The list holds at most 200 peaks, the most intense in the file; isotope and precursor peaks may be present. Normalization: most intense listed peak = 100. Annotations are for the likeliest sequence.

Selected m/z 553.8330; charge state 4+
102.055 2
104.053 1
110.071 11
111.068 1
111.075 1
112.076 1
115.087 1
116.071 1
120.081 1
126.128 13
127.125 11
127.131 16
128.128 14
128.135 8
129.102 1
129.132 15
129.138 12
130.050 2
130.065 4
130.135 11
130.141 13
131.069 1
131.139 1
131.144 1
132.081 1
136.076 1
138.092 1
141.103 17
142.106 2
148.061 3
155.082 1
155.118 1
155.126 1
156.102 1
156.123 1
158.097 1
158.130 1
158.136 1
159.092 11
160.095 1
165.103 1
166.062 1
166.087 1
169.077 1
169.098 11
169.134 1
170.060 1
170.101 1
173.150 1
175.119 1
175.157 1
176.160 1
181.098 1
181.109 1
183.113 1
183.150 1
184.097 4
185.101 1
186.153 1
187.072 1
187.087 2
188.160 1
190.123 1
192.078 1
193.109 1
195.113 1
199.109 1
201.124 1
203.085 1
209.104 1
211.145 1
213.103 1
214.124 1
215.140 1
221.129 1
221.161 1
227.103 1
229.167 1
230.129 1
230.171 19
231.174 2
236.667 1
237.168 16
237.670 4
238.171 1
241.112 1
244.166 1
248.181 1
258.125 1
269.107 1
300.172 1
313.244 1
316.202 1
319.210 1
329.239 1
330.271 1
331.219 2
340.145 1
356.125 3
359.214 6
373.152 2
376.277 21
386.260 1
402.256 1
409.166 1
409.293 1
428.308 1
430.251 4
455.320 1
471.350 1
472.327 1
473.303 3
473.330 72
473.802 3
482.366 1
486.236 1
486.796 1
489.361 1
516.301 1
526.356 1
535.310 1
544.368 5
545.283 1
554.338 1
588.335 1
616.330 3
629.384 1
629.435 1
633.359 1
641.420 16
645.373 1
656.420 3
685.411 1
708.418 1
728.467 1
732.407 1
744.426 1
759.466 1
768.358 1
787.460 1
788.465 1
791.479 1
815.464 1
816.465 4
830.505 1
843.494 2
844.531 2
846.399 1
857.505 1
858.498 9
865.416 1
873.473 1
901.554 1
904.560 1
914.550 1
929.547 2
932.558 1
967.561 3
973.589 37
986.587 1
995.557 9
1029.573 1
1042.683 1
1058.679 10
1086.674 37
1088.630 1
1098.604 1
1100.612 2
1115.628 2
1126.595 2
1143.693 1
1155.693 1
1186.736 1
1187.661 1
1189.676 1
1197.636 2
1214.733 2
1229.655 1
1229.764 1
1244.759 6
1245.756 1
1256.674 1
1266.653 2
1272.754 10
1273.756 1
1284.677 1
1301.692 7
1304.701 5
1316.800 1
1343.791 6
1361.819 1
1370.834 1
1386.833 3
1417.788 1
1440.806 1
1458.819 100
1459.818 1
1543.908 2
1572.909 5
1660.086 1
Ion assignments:
* 1458.819 = b8
* 473.330 = y2
* 1086.674 = b5
* 973.589 = b4
* 376.277 = y1
* 230.171 = intact tag
* 141.103 = internal-PA-CO
* 127.131 = reporter ion
* 641.420 = y4
* 237.168 = y2++
* 129.132 = reporter ion
* 128.128 = reporter ion
* 126.128 = reporter ion
* 130.141 = reporter ion
* 129.138 = reporter ion
* 130.135 = reporter ion
* 169.098 = internal-PA
* 127.125 = reporter ion
* 159.092 = imm W
* 1272.754 = b6
* 1058.679 = a5
* 128.135 = reporter ion
* 1343.791 = b7
* 1244.759 = a6
* 359.214 = b1
* 544.368 = y3
* 430.251 = b2
* 237.670 = y2++ M+1
* 616.330 = b3
* 331.219 = a1
* 373.152 = internal-WAD
* 102.055 = imm E
* 231.174 = intact tag M+1
* 142.106 = internal-PA-CO M+1
* 1273.756 = b6 M+1
* 160.095 = imm W M+1
* 170.101 = internal-PA M+1
* 402.256 = a2
* 300.172 = internal-IW
* 131.139 = reporter ion
* 588.335 = a3
* 258.125 = internal-AW
* 526.356 = y3-H2O
* 728.467 = internal-AWK[+229.1629]I
* 238.171 = y2++ M+2
* 187.072 = internal-AD
* 211.145 = internal-IP
* 131.144 = reporter ion
* 471.350 = internal-K[+229.1629]I
* 183.150 = internal-IP-CO
* 455.320 = y2-H2O
* 230.129 = internal-AW-CO
* 1440.806 = b8-H2O
* 1245.756 = a6 M+1
* 486.236 = internal-IWAD
* 1459.818 = b8 M+1
Peptide call: [+229.1629]-EAWK[+229.1629]IWADIPAPK[+229.1629] (0.99)
Mods: a TMT 6/10/11-plex tag on the N-terminus, a TMT 6/10/11-plex tag on K4 and a TMT 6/10/11-plex tag on K13
Chemical formula: C98[13C]12H169N20[15N]3O24
Monoisotopic mass: 2211.3024 Da
Precursor mass error: +0.2 ppm
Matched intensity: 78%
Cleavages seen: 12 of 12
Protein's organism: Homo sapiens
Neutral mass: 2211.303 Da
Residues whose order the peaks leave open: none

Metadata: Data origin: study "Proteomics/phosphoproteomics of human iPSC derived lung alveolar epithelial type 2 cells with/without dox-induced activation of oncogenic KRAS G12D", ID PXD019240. The sample is from Homo sapiens. Digestion protease: trypsin. The spectra were recorded on Q Exactive HF-X. Charge deconvolution was applied to those fragments whose charge was readable.